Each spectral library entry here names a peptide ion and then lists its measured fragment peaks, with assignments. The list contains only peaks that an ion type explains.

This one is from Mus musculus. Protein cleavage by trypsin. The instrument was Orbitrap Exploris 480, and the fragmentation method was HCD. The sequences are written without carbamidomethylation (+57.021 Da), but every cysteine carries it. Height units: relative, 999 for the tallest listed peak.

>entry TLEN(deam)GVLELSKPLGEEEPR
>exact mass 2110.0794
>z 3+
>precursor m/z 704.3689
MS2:
175.119;21 = y1
187.144;999 = a2
215.139;320 = b2
243.134;46 = int(LE)
272.126;25 = int(N(deam)GV)
272.173;106 = y2
344.183;32 = b3
401.169;21 = int(EN(deam)GV)
463.731;42 = y8^2+
530.264;23 = y4
571.300;22 = y10^2+
627.839;51 = y11^2+
683.358;25 = y12-H2O^2+
692.361;100 = y12^2+
716.321;57 = y6
728.385;25 = b7
748.903;137 = y13^2+
798.437;40 = y14^2+
826.946;117 = y15^2+
829.413;22 = y7
875.466;21 = y16-H2O^2+
875.965;26 = y16-H2O^2+ 13C
884.462;315 = y16^2+
926.458;388 = y8
939.977;159 = y17-H2O^2+
948.983;543 = y17^2+
1054.547;53 = y9
1141.597;114 = y10
1254.672;67 = y11
1383.700;44 = y12
1496.806;26 = y13
ID confidence: very strong

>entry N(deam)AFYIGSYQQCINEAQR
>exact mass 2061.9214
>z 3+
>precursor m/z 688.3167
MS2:
120.081;999 = imm. F
133.043;148 = imm. C(cam)
136.076;730 = imm. Y
159.077;123 = a2
175.119;166 = y1
187.072;140 = b2
283.147;114 = int(FY-CO)
292.130;154 = int(YQ)
311.138;130 = int(FY)
334.139;279 = b3
374.216;143 = y3
469.209;123 = a4
497.203;190 = b4
503.257;208 = y4
565.258;87 = y9-NH3^2+
610.289;164 = b5
617.303;804 = y5
730.392;466 = y6
736.336;81 = b7-H2O
890.417;539 = y7
1001.452;120 = y8-NH3
1018.479;330 = y8
1146.540;117 = y9
ID confidence: very strong

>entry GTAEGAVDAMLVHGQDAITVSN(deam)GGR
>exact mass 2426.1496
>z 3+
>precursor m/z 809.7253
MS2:
141.066;298 = b2-H2O
175.119;416 = y1
212.103;762 = b3-H2O
258.107;231 = int(AEG)
260.088;302 = int(SN(deam)G)
289.161;510 = y3
359.155;186 = b4
415.239;403 = int(AMLV)
469.201;307 = b6-H2O
491.221;300 = y5
656.816;467 = y13^2+
691.340;437 = y7
706.341;187 = y14^2+
828.411;197 = y16^2+
863.931;473 = y17^2+
875.452;241 = y9
921.446;999 = y18^2+
970.980;829 = y19^2+
1006.499;341 = y20^2+
1035.013;909 = y21^2+
1099.532;316 = y22^2+
1175.576;456 = y12
1176.564;294 = y24-H2O^2+
1312.620;526 = y13
ID confidence: strong

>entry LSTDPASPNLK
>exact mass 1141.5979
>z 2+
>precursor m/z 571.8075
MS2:
129.102;120 = y1-H2O
141.103;49 = int(PA-CO)
147.113;72 = y1
169.098;50 = int(PA)
171.077;61 = int(ST-H2O)
173.129;173 = a2
183.114;72 = b2-H2O
189.088;56 = int(ST)
199.072;59 = int(TD-H2O)
201.124;317 = b2
217.082;90 = int(TD)
284.162;83 = b3-H2O
286.104;45 = int(STD-H2O)
304.116;49 = int(STD)
363.711;460 = y7^2+
417.199;94 = b4
421.226;48 = y8^2+
462.746;76 = y9-H2O^2+
471.294;235 = y4
558.325;120 = y5
580.313;40 = int(PASPNL)
629.360;135 = y6
726.415;999 = y7
841.439;180 = y8
942.487;214 = y9
1029.524;214 = y10
ID confidence: very strong

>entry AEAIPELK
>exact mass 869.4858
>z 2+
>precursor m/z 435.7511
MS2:
129.102;307 = y1-H2O
130.086;99 = y1-NH3
147.113;232 = y1
173.092;673 = a2
201.087;537 = b2
260.197;200 = y2
272.125;271 = b3
340.188;183 = int(IPE)
486.293;999 = y4
593.293;268 = b6-H2O
599.378;116 = y5
670.417;531 = y6
ID confidence: very strong